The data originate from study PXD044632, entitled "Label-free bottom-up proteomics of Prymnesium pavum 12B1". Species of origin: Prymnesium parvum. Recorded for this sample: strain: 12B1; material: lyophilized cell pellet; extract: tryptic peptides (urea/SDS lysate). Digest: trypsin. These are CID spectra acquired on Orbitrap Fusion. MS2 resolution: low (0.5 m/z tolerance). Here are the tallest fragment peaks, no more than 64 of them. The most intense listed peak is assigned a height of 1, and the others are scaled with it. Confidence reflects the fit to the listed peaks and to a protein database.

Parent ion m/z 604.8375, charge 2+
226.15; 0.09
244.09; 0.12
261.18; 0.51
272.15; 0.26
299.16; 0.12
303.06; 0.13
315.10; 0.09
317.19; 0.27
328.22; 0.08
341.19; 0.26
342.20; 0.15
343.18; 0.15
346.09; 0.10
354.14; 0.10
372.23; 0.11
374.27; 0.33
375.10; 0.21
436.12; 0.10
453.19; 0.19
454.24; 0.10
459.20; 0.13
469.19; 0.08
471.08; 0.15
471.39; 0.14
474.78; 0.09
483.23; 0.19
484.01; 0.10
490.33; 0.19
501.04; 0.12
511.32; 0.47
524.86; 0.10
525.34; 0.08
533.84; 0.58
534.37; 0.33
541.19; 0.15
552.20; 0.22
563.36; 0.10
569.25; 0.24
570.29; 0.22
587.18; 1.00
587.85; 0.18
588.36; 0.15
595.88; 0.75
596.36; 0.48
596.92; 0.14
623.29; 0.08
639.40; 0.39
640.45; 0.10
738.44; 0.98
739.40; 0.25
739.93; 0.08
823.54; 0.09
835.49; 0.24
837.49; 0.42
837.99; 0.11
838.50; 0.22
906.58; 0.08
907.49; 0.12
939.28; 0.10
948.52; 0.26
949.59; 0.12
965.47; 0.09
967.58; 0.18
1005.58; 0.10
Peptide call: AATQVVQHIGGK
How sure: secure
Theoretical neutral mass: 1207.6673 Da
Mass error: -5.7 ppm
Explained intensity: 46%
Bonds covered: 9 of 11
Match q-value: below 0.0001
Taxon: Prymnesium parvum
Observed mass: 1207.660 Da
Residues whose order the peaks leave open: G11-K12
Matched peaks: y7 (738.44); p-H2O++ (595.88); y10++ (533.84); y3 (261.18); y5 (511.32); y8 (837.49); y6 (639.40); y4 (374.27); b9 (948.52); y7 M+1 (739.40); b8 (835.49); b5-H2O (453.19); b5 (471.39); b9 M+1 (949.59); b3 (244.09); b4 (372.23); b10 (1005.58); y6 M+1 (640.45); b4-H2O (354.14); b3-H2O (226.15); y9 (965.47)